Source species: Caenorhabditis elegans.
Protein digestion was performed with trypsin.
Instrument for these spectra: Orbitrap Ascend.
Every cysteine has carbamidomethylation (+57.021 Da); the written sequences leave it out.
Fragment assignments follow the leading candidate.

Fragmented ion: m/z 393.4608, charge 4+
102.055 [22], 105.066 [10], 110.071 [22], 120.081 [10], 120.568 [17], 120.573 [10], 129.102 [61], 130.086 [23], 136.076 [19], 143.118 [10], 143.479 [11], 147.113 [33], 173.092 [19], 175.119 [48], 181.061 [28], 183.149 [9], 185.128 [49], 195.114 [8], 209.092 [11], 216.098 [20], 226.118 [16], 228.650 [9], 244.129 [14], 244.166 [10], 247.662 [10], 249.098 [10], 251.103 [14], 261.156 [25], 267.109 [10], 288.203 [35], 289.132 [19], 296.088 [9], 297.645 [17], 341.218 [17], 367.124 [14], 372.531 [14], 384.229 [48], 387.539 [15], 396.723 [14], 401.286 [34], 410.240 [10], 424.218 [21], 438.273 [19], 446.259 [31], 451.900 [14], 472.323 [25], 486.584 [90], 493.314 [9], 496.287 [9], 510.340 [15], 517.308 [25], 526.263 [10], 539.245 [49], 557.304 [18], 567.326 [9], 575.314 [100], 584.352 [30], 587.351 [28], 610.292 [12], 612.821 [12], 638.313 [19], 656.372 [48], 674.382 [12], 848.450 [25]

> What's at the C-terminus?
Lysine (K)

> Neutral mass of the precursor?
1569.814 Da; that is (m/z − 1.00728) times 4.

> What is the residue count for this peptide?
Number of residues: 13.

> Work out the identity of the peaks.
147.113 y1
261.156 y2
424.218 y3
539.245 y4
638.313 y5
848.450 y7
557.304 y9++
486.584 y12+++
129.102 y1-H2O
130.086 y1-NH3
244.129 y2-NH3
612.821 y10-H2O++
102.055 imm E
110.071 imm H
136.076 imm Y

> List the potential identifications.
LSQEHKPLVDYNK
Match probability: 99%